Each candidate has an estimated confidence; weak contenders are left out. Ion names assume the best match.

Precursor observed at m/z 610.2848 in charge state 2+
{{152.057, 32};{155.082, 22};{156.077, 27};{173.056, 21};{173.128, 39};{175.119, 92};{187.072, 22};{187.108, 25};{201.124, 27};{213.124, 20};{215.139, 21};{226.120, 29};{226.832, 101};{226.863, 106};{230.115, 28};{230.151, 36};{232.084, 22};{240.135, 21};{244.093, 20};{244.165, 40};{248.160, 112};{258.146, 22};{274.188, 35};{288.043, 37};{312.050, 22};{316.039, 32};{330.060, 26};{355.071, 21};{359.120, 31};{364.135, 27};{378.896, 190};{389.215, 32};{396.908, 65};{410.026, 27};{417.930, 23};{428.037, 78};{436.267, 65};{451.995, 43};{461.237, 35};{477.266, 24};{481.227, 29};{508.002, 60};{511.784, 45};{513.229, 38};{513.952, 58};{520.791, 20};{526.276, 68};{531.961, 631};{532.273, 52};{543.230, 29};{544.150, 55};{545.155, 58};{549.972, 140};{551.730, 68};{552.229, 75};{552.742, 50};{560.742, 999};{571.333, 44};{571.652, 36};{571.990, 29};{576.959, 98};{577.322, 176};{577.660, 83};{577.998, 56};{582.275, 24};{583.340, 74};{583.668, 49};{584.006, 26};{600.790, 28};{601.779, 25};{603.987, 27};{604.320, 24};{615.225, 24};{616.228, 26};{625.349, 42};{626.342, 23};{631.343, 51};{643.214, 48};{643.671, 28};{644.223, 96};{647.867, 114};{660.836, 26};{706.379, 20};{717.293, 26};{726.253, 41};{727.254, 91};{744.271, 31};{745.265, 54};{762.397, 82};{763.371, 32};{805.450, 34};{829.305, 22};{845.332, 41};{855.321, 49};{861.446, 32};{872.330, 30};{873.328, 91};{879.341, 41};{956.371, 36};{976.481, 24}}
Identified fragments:
y5 461.237
y6 532.273
y7 631.343
y9 861.446
y10 976.481
b2 173.056
b3 244.093
b4 359.120
y2-H2O 258.146
p-NH3^2+ 601.779
Possible peptides:
  GDADVMVAGGAEK | 0.85
Elemental formula: C49H82N14O20S; Share of listed intensity explained: 5%; Bond coverage: 6 of 12; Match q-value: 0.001; From protein: 3-oxoacyl-[acyl-carrier-protein] synthase 2 (fabF, P0AAI7); Position in protein: 181-193; Taxon: Escherichia coli; Measured neutral mass: 1218.555 Da; Specificity: one end was not made by the enzyme; Order taken from the database: G1-D2, V5-M6, G9-K13

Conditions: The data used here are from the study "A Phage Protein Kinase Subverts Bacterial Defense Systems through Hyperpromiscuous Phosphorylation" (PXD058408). The specimen is from Escherichia coli. Conditions of this sample: material: cells. Proteins were cut into peptides with trypsin. The data were collected using HCD fragmentation.